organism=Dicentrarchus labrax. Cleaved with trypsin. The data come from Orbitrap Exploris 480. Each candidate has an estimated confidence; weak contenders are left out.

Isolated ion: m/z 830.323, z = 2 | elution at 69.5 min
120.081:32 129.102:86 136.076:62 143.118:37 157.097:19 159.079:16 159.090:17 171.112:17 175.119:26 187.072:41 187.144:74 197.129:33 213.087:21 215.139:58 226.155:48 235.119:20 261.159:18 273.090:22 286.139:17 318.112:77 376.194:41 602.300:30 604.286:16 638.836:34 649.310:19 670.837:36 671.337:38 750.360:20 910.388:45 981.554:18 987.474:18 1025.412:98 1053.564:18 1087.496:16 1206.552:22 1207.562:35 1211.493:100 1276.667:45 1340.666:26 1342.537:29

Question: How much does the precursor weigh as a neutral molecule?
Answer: By the relation M = (m/z − 1.00728) × 2, M is 1658.631 Da.

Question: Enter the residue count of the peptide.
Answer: 14 residues.

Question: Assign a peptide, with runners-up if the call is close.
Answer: {"DAMMWDC[+57.0215]TC[+57.0215]IGSGR": "secure, 99%"}

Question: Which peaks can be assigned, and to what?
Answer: 159.079 is a2, 159.090 is immonium W, 175.119 is y1, 187.072 is b2, 318.112 is b3, 376.194 is y4, 649.310 is y6, 750.360 is y7, 910.388 is y8, 1025.412 is y9, 1211.493 is y10, 1342.537 is y11

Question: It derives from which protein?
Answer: Fibronectin (fn1b, A0A8C4NUH6), residues 114 to 127.

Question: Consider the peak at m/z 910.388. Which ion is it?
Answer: The annotation at m/z 910.388 is y8, which stands for the last 8 residues (CTCIGSGR), charge 1+.

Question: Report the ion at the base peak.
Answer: Peak at m/z 1211.493, assigned y10: the last 10 residues (WDCTCIGSGR), charge 1+.